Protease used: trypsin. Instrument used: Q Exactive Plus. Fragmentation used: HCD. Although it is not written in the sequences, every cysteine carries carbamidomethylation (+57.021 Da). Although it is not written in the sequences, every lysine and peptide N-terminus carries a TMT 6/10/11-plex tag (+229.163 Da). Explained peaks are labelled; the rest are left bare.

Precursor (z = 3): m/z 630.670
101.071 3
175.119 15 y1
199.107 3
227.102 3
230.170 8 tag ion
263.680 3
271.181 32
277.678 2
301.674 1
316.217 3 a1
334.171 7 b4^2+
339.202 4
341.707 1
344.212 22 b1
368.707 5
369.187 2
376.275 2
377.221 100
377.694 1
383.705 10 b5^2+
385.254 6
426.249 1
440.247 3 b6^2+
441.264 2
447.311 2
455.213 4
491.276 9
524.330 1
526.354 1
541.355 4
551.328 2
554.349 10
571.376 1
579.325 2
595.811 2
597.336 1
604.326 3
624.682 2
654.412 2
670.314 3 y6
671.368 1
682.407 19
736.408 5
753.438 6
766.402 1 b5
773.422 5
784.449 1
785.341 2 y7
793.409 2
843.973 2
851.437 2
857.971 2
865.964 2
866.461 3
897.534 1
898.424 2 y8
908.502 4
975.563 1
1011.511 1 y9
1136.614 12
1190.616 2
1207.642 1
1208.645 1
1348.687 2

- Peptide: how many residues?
  The peptide has 15 residues.

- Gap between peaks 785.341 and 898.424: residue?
  Gap 113.083: leucine or isoleucine (L/I), residue mass 113.084.

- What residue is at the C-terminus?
  R (arginine).

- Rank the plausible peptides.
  {"NHGEVLLLDSSYASR": 0.99}
Probably co-isolated: NPLQPEIDPDRPIR, 3+, precursor 630.35. Ions: y3 385.254, b2 441.264, y4 541.355, b3 554.349, b4 682.407, y6 753.438, b6 908.502, b8 1136.614, y10 1207.642, b10 1348.687